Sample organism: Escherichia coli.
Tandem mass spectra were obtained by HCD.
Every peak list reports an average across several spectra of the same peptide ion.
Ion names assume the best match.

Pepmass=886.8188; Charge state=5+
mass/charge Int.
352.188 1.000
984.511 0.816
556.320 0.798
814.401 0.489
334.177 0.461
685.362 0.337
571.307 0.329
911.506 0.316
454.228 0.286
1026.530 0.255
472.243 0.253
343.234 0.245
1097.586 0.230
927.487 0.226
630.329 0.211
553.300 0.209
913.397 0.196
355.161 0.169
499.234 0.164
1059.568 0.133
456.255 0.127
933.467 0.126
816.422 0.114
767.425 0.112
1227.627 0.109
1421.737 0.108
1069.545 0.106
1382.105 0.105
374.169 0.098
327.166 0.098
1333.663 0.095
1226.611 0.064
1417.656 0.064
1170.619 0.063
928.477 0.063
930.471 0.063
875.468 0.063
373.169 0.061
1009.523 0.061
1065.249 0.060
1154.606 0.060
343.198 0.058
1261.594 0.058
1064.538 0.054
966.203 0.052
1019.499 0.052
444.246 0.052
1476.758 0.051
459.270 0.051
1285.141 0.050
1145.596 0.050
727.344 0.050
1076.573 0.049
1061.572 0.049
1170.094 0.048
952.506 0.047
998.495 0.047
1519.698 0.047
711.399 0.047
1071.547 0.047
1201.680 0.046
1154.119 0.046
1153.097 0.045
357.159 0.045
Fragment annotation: [(459.270, "y4"), (556.320, "y5"), (685.362, "y6"), (343.198, "y6++"), (814.401, "y7"), (984.511, "y9"), (1097.586, "y10"), (1226.611, "y11"), (1382.105, "y23++"), (1417.656, "y24++"), (373.169, "b4"), (472.243, "b5"), (571.307, "b6"), (767.425, "b8"), (927.487, "b9"), (998.495, "b10"), (1069.545, "b11"), (334.177, "y6-H2O++"), (355.161, "b4-H2O"), (454.228, "b5-H2O"), (553.300, "b6-H2O"), (444.246, "a5"), (357.159, "PVC[Carbamidomethyl] internal"), (499.234, "PVC[Carbamidomethyl]AA internal"), (928.477, "b9 M+1")]
Suggested sequence: EGSVVVPVC[Carbamidomethyl]AAVEADIAELDDEERDEFMQELGLEEPGLNR, fairly confident, 90%
Modified residues: carbamidomethylation on C9; Molecular formula: C187H297N49O71S2; Share of listed intensity explained: 55%; Cleavages seen: 16 of 39; Protein match: Ribosome-binding ATPase YchF (ychF, P0ABU2); Location: 229-268; Taxon: Escherichia coli; Residues the ladder does not order: E1-V4, P7-V8, V12-I16, E18-Q29, G32-L33, G37-R40